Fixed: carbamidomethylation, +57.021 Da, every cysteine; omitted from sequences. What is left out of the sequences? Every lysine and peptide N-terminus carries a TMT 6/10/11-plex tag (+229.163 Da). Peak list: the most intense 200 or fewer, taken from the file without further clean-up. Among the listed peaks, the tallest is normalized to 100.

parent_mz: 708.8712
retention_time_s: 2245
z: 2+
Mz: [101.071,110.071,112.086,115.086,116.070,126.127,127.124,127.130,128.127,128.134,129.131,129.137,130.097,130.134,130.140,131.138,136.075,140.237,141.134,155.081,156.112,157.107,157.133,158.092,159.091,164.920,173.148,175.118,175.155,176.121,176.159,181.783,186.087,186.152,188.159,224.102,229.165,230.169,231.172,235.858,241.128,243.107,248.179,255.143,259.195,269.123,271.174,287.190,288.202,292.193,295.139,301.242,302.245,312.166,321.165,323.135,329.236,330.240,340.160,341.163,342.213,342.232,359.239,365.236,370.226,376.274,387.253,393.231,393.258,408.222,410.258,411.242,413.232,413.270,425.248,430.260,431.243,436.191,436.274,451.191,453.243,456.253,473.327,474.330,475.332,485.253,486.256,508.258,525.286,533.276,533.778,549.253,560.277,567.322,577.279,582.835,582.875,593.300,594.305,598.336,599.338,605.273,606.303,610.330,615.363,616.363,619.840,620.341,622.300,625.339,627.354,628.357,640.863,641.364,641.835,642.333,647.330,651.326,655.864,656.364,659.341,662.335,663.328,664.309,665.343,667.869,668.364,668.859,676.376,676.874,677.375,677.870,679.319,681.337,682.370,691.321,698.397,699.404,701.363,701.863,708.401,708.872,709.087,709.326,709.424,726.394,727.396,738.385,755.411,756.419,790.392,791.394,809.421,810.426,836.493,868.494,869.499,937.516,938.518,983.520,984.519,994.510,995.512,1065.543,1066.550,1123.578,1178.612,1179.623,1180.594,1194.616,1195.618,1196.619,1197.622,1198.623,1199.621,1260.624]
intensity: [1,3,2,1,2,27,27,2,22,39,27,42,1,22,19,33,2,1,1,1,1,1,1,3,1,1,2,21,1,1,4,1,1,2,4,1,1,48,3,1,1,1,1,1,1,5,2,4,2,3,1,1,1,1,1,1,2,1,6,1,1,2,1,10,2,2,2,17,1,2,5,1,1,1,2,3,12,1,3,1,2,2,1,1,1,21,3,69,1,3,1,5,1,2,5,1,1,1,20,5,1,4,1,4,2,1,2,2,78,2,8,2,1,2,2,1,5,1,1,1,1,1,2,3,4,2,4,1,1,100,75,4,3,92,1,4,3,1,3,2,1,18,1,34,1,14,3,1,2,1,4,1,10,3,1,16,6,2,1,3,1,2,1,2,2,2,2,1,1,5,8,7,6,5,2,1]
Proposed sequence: GM[Oxidation]DLQPGNALR
ID confidence: 0.90
Precursor mass error: -8.1 ppm
Matched intensity: 54%
Backbone bonds with an ion: 8 of 10
From protein: Leucine-rich repeat-containing protein 47 (Lrrc47, Q505F5)
Residues: 342-352
Taxon: Mus musculus
Order not fixed by the main ion series: P6-N8
Ions assigned: Q immonium at 101.071 | R-NH3 immonium at 112.086 | reporter at 126.127 | reporter at 127.124 | reporter at 127.130 | reporter at 128.127 | reporter at 128.134 | reporter at 129.131 | reporter at 129.137 | reporter at 130.134 | reporter at 130.140 | reporter at 131.138 | y1-H2O at 157.107 | y1-NH3 at 158.092 | y1 at 175.118 | y1 13C at 176.121 | tag ion at 230.169 | tag ion 13C at 231.172 | a1 at 259.195 | y2-NH3 at 271.174 | b1 at 287.190 | y2 at 288.202 | y3-NH3 at 342.213 | y3 at 359.239 | b2-CH4SO at 370.226 | y4-NH3 at 456.253 | b3-CH4SO at 485.253 | b3-CH4SO 13C at 486.256 | b3 at 549.253 | b4-CH4SO at 598.336 | b4-CH4SO 13C at 599.338 | y6-NH3 at 610.330 | y6 at 627.354 | y6 13C at 628.357 | b4 at 662.335 | precursor-CH4SO++ at 676.874 | precursor-CH4SO++ 13C at 677.375 | precursor++ at 708.872 | b5-CH4SO at 726.394 | b5-CH4SO 13C at 727.396 | y7-NH3 at 738.385 | y7 at 755.411 | y7 13C at 756.419 | b5 at 790.392 | b5 13C at 791.394 | y8 at 868.494 | y8 13C at 869.499 | y9 at 983.520 | y9 13C at 984.519 | b8-CH4SO at 994.510 | b8-CH4SO 13C at 995.512 | b9-CH4SO at 1065.543 | b9-CH4SO 13C at 1066.550

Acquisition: The sample originates from Mus musculus. Protease: trypsin. Instrument used: Q Exactive Plus. Fragmentation used: HCD.